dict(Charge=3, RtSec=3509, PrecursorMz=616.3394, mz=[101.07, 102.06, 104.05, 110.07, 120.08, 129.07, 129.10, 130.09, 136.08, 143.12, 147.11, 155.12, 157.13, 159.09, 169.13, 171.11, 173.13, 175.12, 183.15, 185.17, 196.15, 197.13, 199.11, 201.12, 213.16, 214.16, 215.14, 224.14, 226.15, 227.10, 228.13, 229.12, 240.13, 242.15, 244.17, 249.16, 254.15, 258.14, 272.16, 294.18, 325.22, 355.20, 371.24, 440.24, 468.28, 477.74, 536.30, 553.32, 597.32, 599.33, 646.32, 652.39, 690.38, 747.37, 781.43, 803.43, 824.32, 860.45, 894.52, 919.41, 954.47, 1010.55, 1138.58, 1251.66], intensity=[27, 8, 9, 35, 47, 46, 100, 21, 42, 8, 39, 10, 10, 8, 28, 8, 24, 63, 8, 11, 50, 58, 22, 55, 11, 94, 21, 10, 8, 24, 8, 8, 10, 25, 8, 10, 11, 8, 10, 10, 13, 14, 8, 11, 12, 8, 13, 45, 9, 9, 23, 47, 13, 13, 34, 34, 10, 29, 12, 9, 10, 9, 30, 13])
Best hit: QIPEKLEDLEVIQHR [confident]
PTMs: none; Precursor mass error: +0.8 ppm; Share of listed intensity explained: 38%; Backbone bonds with an ion: 10 of 14; Taxon: Homo sapiens; Stretches of unproven order: Q1-I2, P3-E4, E7-D8, Q13-H14
Annotated peaks: y1 at 175.12 | y3 at 440.24 | y4 at 553.32 | y5 at 652.39 | y6 at 781.43 | y7 at 894.52 | y9 at 1138.58 | y10 at 1251.66 | y11++ at 690.38 | y13++ at 803.43 | b2 at 242.15 | y4-NH3 at 536.30 | b2-H2O at 224.14 | a1 at 101.07 | a2 at 214.16 | int(PEK) at 355.20 | int(IPEK) at 468.28 | int(PEKLE) at 597.32 | imm(E) at 102.06 | imm(H) at 110.07

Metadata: The sample material stems from Homo sapiens. Sample details: material: kidney tissue; method: LC-MS/MS, Q Exactive HF. Fragmented using HCD.